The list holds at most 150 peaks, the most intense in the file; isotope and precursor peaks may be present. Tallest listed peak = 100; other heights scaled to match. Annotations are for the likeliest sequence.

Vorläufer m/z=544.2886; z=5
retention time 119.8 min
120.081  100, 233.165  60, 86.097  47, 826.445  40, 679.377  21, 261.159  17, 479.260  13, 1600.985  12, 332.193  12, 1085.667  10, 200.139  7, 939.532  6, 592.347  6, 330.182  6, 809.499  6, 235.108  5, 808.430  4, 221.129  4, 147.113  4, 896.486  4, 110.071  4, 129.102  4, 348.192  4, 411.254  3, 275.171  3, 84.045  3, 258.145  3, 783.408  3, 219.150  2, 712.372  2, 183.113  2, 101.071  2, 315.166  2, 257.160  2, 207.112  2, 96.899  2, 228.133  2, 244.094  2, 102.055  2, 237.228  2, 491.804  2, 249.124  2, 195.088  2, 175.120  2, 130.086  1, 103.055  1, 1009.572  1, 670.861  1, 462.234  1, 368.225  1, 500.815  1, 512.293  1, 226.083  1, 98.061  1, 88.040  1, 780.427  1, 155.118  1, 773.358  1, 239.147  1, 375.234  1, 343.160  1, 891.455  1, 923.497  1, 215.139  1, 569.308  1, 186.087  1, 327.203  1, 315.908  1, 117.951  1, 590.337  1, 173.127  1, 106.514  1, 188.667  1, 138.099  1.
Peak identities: 175.120 y1, 375.234 y3, 512.293 y4, 712.372 y6, 783.408 y7, 896.486 y8, 1009.572 y9, 670.861 y12²⁺, 228.133 b2, 327.203 b3, 200.139 a2, 330.182 internal TFV-H2O, 343.160 internal VEN, 348.192 internal TFV, 84.045 imm(E-H2O), 86.097 imm(L/I), 88.040 imm(D), 102.055 imm(E), 110.071 imm(H), 120.081 imm(F)
Candidates, best first:
1. NLVDFTFVENVVHGHILAAEHLSR (0.90)
Mass error: -0.7 ppm; Share of listed intensity explained: 41%; Bond coverage: 10 of 23; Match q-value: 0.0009; Source protein: Sterol-4-alpha-carboxylate 3-dehydrogenase, decarboxylating (Nsdhl, Q5PPL3); Taxon: Rattus norvegicus; Precursor neutral mass: 2716.407 Da; Order not fixed by the main ion series: N1-L2, D4-V12, H13-H15, A19-E20, L22-S23
Probable co-eluting peptide: FLFSLFGQK [z=2] - 147.113 y1, 261.159 b2, 275.171 y2, 332.193 y3, 479.260 y4, 592.347 y5, 679.377 y6, 826.445 y7, 939.532 y8

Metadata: Sample species: Rattus norvegicus. Proteins were cut into peptides with trypsin. For these measurements the instrument was Q Exactive.